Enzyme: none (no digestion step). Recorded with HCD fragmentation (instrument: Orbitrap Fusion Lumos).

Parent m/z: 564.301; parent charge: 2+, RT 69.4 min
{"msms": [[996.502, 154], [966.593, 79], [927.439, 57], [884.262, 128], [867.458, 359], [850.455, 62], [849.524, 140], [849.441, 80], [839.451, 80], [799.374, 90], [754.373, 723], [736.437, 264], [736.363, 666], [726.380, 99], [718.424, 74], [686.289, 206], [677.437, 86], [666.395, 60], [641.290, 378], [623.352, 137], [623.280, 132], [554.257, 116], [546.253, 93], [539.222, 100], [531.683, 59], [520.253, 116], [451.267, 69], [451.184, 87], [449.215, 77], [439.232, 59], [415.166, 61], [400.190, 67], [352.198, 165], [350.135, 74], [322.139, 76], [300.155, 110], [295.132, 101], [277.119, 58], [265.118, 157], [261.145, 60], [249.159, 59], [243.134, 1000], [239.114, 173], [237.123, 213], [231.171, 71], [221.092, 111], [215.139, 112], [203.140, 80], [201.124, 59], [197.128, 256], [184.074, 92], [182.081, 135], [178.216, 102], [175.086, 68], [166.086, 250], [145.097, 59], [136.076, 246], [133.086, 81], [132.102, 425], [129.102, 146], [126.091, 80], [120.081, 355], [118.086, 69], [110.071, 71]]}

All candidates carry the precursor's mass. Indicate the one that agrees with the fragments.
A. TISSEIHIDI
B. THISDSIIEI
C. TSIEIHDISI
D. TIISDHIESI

Candidate B.

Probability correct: 0.99
Fragment matches:
mz,ion
110.071,imm H
132.102,y1
201.124,int(IS)
239.114,b2
243.134,y2-H2O
261.145,y2
352.198,b3
439.232,b4
554.257,b5
623.280,b6-H2O
641.290,b6
726.380,a7
736.363,b7-H2O
754.373,b7
849.441,b8-H2O
867.458,b8
996.502,b9